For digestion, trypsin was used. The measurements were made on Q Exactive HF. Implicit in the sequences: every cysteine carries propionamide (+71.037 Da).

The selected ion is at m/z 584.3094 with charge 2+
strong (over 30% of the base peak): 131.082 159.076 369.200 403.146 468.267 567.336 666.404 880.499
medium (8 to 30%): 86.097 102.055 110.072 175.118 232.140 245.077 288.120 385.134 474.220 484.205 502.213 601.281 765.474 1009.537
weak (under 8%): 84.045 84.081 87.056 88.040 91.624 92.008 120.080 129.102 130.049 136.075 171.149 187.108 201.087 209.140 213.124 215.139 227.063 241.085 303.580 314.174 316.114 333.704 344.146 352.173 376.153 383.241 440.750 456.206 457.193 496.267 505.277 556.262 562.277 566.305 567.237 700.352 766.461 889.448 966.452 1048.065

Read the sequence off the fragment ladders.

Converting the precursor at m/z 584.3094 (2+) to neutral mass gives 1166.604 Da.

Here is the y series, read from the C-terminus and starting from water plus a proton (19.018):
y1 175.118: +156.100 = R
y2 232.140: +57.022 = G
y3 369.200: +137.060 = H
y4 468.267: +99.067 = V
y5 567.336: +99.069 = V
y6 666.404: +99.068 = V
y7 765.474: +99.070 = V
y8 880.499: +115.025 = D
y9 1009.537: +129.038 = E
From the final y ion to the full peptide (MH+): 158.07 = a gap that fits A + S, or G + T (order open)

From a start of one proton (1.007), the b ions read from the N-terminal end:
b2 159.076: +158.069 = a gap that fits A + S, or G + T (order open)
b3 288.120: +129.044 = E
b4 403.146: +115.026 = D
b5 502.213: +99.067 = V
b6 601.281: +99.068 = V
b7 700.352: +99.071 = V

These steps get as far as [158.069 Da]EDVVVVHGR, leaving the gaps open.

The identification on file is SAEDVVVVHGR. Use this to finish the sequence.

The gap of 158.069 is SA, calculated 158.069.
Its calculated mass is 1166.604 Da, and the precursor gives 1166.604.

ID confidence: 99%
Fragment ions:
84.045,imm(E-18)
88.040,imm(D)
102.055,imm(E)
110.072,imm(H)
131.082,a2
159.076,b2
175.118,y1
201.087,int(AE)
232.140,y2
245.077,int(ED)
288.120,b3
314.174,int(DVV)
316.114,int(AED)
333.704,y6^2+
344.146,int(EDV)
352.173,y3-17
369.200,y3
383.241,y7^2+
385.134,b4-18
403.146,b4
440.750,y8^2+
468.267,y4
474.220,a5
484.205,b5-18
496.267,y9-18^2+
502.213,b5
505.277,y9^2+
567.336,y5
601.281,b6
666.404,y6
700.352,b7
765.474,y7
880.499,y8
1009.537,y9